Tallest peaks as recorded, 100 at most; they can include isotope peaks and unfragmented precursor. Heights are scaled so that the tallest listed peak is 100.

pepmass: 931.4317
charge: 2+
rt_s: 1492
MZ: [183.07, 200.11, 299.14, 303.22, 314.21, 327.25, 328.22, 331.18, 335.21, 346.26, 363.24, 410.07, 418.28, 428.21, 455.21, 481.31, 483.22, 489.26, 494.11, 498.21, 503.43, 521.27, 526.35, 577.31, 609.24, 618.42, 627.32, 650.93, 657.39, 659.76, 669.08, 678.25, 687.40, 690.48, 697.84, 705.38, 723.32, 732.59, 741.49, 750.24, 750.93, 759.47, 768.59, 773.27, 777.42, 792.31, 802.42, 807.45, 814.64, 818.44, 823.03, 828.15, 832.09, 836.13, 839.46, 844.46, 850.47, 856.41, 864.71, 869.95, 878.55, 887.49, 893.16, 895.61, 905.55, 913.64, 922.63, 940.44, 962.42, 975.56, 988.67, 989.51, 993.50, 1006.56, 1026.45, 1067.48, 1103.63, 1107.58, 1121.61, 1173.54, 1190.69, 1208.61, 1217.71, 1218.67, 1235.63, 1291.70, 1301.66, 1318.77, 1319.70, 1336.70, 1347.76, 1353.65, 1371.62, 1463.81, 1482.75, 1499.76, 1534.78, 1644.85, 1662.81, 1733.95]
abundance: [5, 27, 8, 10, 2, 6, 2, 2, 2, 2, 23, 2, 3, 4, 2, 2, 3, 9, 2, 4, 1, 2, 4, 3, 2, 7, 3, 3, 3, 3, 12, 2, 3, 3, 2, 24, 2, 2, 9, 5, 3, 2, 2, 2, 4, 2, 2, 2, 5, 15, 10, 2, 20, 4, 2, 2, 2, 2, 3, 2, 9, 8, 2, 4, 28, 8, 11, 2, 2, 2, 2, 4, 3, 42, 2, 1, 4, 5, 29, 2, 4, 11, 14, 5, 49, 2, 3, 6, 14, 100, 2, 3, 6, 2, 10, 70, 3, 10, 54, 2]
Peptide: AQYYTNDTSLSEADRK
Conf.: 0.99
Formula: C78H120N22O31 | Error: -0.1 ppm | Bonds covered: 12 of 15 | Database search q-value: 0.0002 | Stretches of unproven order: A1-Q2, S11-E12, R15-K16
Ions assigned: 303.22 y2, 418.28 y3, 489.26 y4, 705.38 y6, 818.44 y7, 905.55 y8, 1006.56 y9, 1121.61 y10, 1235.63 y11, 1336.70 y12, 669.08 y12^2, 1499.76 y13, 1662.81 y14, 832.09 y14^2, 200.11 b2, 363.24 b3, 526.35 b4, 627.32 b5, 856.41 b7, 687.40 y6-H2O, 887.49 y8-H2O, 988.67 y9-H2O, 989.51 y9-NH3, 1103.63 y10-H2O, 1217.71 y11-H2O, 1318.77 y12-H2O, 1319.70 y12-NH3, 1482.75 y13-NH3, 1644.85 y14-H2O, 823.03 y14-H2O^2, 183.07 b2-NH3, 346.26 b3-NH3, 723.32 b6-H2O, 839.46 b7-NH3, 940.44 b8-NH3, 1026.45 b9-H2O, 335.21 a3, 498.21 a4, 741.49 b6 or y13-H2O^2, 922.63 prec-H2O^2

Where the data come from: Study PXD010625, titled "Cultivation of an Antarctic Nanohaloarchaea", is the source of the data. The enzyme used for digestion was trypsin. Mass spectrometer: Orbitrap Fusion Lumos. Fragment m/z values are accurate only to about 0.5.